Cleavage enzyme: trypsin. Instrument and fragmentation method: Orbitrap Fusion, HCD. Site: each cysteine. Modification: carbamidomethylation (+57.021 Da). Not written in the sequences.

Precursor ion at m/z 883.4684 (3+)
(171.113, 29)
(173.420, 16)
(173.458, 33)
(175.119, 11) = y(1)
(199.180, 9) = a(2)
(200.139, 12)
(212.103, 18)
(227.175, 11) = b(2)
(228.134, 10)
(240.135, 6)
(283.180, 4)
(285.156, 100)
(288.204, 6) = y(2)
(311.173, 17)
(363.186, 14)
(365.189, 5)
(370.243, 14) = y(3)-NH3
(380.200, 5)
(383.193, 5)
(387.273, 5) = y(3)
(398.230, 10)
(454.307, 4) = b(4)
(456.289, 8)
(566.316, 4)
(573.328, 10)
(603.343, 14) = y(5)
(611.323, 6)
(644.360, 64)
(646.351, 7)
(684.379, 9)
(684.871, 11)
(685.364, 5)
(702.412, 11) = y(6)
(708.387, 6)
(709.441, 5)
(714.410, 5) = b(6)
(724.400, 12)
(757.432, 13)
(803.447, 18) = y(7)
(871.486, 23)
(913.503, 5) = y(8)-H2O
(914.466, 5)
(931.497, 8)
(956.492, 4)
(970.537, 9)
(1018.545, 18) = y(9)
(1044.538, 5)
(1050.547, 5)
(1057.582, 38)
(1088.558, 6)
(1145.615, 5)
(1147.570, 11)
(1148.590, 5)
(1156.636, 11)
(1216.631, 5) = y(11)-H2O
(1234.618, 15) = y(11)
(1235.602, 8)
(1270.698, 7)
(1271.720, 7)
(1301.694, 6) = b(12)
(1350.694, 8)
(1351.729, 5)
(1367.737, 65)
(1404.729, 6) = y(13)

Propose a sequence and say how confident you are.
ILINLM(ox)TSQDVGLSESQTVTDVIR (99%)

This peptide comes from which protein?
Cell division protein FtsZ (ftsZ, D5RBA6), residues 257 to 280.